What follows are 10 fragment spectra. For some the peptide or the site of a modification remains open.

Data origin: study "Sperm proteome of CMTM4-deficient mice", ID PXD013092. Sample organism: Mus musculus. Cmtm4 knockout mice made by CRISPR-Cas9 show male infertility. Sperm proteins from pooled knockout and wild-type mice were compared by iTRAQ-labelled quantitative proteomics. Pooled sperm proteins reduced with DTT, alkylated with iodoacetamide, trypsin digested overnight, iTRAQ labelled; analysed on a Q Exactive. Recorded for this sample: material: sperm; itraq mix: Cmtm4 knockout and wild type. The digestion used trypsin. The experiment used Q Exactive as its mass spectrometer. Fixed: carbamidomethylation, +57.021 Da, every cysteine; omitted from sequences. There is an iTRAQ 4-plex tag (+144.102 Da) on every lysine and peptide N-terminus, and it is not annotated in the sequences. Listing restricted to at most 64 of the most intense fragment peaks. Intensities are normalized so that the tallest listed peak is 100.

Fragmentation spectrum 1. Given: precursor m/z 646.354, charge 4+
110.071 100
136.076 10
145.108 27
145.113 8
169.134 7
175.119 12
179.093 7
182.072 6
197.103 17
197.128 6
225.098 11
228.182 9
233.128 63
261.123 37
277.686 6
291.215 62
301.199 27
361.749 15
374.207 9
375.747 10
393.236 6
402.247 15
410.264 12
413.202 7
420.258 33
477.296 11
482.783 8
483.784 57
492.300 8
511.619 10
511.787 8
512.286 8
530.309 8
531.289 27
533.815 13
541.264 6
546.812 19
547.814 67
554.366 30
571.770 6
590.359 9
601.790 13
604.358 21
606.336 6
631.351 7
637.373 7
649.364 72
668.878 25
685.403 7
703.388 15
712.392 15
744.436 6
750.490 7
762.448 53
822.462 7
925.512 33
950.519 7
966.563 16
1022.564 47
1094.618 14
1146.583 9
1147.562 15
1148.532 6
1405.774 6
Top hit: no confident match

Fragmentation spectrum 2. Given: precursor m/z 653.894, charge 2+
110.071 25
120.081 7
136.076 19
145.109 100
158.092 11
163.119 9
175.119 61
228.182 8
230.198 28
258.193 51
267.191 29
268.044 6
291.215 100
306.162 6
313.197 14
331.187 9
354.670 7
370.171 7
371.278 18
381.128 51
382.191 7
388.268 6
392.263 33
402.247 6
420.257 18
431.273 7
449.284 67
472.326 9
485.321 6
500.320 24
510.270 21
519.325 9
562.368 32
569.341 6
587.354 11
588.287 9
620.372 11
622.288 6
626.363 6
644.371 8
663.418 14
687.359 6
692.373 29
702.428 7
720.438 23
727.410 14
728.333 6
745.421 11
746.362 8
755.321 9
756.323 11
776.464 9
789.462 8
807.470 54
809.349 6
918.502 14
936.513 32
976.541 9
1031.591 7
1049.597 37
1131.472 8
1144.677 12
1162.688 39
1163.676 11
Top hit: LLM[+15.9949]PSRGTK (prob. 55%) or other (prob. 45%)
Annotation:
110.071 25 ?
120.081 7 ?
136.076 19 ?
145.109 100 tag ion
158.092 11 ?
163.119 9 ?
175.119 61 ?
228.182 8 ?
230.198 28 a1
258.193 51 b1
267.191 29 ?
268.044 6 ?
291.215 100 y1
306.162 6 ?
313.197 14 ?
331.187 9 ?
354.670 7 ?
370.171 7 ?
371.278 18 b2
381.128 51 ?
382.191 7 ?
388.268 6 ?
392.263 33 y2
402.247 6 ?
420.257 18 ?
431.273 7 y3-18
449.284 67 y3
472.326 9 ?
485.321 6 ?
500.320 24 ?
510.270 21 ?
519.325 9 ?
562.368 32 ?
569.341 6 ?
587.354 11 ?
588.287 9 ?
620.372 11 ?
622.288 6 ?
626.363 6 ?
644.371 8 ?
663.418 14 ?
687.359 6 ?
692.373 29 ?
702.428 7 ?
720.438 23 ?
727.410 14 ?
728.333 6 ?
745.421 11 ?
746.362 8 ?
755.321 9 ?
756.323 11 ?
776.464 9 ?
789.462 8 y6
807.470 54 ?
809.349 6 ?
918.502 14 y7-18
936.513 32 y7
976.541 9 ?
1031.591 7 y8-18
1049.597 37 y8
1131.472 8 ?
1144.677 12 ?
1162.688 39 ?
1163.676 11 ?

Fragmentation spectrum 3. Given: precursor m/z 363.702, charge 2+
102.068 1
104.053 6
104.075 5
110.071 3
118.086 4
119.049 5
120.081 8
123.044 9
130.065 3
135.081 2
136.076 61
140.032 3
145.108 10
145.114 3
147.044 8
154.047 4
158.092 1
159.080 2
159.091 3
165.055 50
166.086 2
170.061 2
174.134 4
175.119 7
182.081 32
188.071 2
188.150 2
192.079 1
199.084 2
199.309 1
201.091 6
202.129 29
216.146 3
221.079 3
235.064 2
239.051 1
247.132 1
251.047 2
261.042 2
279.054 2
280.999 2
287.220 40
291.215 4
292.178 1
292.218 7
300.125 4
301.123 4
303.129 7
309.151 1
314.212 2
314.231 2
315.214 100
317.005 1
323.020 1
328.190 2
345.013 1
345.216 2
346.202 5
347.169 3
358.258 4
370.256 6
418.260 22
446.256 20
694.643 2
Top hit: none found

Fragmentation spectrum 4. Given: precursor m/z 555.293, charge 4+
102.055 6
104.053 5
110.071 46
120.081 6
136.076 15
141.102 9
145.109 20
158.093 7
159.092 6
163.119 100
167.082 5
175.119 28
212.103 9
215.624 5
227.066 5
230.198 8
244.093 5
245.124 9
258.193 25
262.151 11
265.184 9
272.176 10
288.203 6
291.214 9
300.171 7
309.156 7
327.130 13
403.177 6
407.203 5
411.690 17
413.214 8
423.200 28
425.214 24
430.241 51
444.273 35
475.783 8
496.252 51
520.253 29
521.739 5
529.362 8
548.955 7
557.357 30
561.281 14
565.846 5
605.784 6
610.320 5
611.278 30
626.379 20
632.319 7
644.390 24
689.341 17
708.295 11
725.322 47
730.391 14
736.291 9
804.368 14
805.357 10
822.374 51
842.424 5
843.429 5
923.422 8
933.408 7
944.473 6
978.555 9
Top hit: no peptide assigned

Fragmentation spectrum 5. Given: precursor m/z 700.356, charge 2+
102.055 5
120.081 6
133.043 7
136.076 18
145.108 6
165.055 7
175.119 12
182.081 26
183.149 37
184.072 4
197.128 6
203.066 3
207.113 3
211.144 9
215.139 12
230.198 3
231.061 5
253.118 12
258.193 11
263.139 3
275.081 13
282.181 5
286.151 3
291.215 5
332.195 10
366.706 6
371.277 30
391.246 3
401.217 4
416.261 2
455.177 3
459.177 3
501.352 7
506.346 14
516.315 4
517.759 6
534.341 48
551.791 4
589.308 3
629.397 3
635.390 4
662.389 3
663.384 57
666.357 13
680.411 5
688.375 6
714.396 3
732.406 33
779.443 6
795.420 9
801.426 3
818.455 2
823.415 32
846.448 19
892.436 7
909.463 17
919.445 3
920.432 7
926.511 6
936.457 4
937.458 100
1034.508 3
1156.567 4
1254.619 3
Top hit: unassigned

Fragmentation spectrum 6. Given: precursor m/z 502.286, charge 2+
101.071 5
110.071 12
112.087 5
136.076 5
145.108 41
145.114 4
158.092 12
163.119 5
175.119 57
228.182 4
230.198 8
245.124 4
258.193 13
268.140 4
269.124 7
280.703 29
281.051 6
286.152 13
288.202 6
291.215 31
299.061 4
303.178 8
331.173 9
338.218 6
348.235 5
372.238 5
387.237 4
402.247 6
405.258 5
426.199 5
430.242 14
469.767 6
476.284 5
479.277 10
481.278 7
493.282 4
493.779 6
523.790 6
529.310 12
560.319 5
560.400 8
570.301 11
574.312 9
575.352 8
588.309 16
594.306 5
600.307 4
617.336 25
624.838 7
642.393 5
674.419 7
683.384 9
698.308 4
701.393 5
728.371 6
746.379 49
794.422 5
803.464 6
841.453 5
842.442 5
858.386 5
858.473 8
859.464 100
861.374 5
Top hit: LENSLQR (prob. 55%) or other (prob. 45%)
Annotation:
101.071 5 immonium Q
110.071 12 ?
112.087 5 immonium R-17
136.076 5 ?
145.108 41 tag ion
145.114 4 ?
158.092 12 y1-17
163.119 5 ?
175.119 57 y1
228.182 4 ?
230.198 8 a1
245.124 4 ?
258.193 13 b1
268.140 4 ?
269.124 7 ?
280.703 29 ?
281.051 6 ?
286.152 13 y2-17
288.202 6 ?
291.215 31 ?
299.061 4 ?
303.178 8 y2
331.173 9 ?
338.218 6 ?
348.235 5 ?
372.238 5 ?
387.237 4 b2
402.247 6 ?
405.258 5 ?
426.199 5 ?
430.242 14 ?
469.767 6 ?
476.284 5 ?
479.277 10 ?
481.278 7 ?
493.282 4 precursor-18^2
493.779 6 ?
523.790 6 ?
529.310 12 ?
560.319 5 a4
560.400 8 ?
570.301 11 b4-18
574.312 9 ?
575.352 8 ?
588.309 16 b4
594.306 5 ?
600.307 4 y5-17
617.336 25 y5
624.838 7 ?
642.393 5 ?
674.419 7 ?
683.384 9 b5-18
698.308 4 ?
701.393 5 b5
728.371 6 y6-18
746.379 49 y6
794.422 5 ?
803.464 6 ?
841.453 5 ?
842.442 5 ?
858.386 5 ?
858.473 8 ?
859.464 100 ?
861.374 5 ?

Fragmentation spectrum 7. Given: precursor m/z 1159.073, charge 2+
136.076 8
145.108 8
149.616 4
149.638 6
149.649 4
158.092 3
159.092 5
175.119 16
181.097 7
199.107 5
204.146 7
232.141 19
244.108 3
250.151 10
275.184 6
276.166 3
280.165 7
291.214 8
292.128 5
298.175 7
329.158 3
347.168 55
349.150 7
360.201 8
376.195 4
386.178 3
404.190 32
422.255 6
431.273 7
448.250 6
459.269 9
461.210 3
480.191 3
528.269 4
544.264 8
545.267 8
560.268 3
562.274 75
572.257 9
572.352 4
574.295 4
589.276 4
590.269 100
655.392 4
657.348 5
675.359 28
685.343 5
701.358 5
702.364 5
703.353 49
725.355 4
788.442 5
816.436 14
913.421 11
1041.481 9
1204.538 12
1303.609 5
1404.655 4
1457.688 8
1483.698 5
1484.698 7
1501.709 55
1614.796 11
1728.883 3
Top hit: no confident match

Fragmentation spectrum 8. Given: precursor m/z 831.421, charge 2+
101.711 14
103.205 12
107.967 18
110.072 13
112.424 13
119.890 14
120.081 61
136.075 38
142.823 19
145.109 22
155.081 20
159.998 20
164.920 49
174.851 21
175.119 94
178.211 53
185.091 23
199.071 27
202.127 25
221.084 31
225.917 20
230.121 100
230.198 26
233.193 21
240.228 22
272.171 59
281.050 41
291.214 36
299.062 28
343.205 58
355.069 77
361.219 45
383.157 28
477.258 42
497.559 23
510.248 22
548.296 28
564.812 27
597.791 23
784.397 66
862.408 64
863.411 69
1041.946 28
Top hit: not identified

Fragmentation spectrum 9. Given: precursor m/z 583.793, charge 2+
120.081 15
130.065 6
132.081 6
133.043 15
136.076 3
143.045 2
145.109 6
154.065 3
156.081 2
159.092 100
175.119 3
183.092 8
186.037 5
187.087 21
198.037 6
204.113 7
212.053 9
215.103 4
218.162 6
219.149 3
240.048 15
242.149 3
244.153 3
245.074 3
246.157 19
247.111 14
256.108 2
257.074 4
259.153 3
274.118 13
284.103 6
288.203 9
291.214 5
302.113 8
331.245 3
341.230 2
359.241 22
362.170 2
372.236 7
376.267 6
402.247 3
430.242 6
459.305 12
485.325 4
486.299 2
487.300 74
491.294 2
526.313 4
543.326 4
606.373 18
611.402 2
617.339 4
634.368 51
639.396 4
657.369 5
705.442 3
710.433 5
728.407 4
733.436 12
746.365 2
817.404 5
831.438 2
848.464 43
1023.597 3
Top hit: unidentified

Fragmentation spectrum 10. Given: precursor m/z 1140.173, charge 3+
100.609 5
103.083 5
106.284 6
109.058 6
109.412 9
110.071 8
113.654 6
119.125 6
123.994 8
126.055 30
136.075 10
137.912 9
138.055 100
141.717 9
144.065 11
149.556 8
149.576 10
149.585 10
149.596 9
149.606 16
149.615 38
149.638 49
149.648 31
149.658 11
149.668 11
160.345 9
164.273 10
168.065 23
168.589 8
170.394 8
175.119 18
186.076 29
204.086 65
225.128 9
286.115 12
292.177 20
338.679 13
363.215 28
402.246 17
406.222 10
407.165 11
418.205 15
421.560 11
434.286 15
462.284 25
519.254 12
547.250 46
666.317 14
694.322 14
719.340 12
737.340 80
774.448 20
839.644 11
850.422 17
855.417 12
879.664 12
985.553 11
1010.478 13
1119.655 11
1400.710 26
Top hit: unassigned